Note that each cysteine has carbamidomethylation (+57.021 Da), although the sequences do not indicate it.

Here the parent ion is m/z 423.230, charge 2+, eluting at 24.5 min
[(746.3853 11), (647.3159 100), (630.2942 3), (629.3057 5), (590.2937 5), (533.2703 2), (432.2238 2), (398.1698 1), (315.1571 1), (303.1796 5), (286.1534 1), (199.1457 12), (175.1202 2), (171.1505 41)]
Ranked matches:
1) VVGGTEAGR, probability 99%
Chemical formula: C34H60N12O13
Theoretical neutral mass: 844.4403 Da
Explained intensity: 99%
Bonds covered: 7 of 8
From protein: Chymotrypsin-like elastase family member 1 (CELA1, Q9UNI1)
Location: 19-27
Precursor neutral mass: 844.445 Da
Residues the ladder does not order: A7-G8
Peaks accounted for:
171.1505	a2
175.1202	y1
199.1457	b2
286.1534	y3-NH3
303.1796	y3
315.1571	y7-H2O^2
432.2238	y4
533.2703	y5
590.2937	y6
629.3057	y7-H2O
630.2942	y7-NH3
647.3159	y7
746.3853	y8

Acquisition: Sample source (organism): Homo sapiens. Enzyme used for proteolysis: trypsin. The spectra were recorded with HCD fragmentation.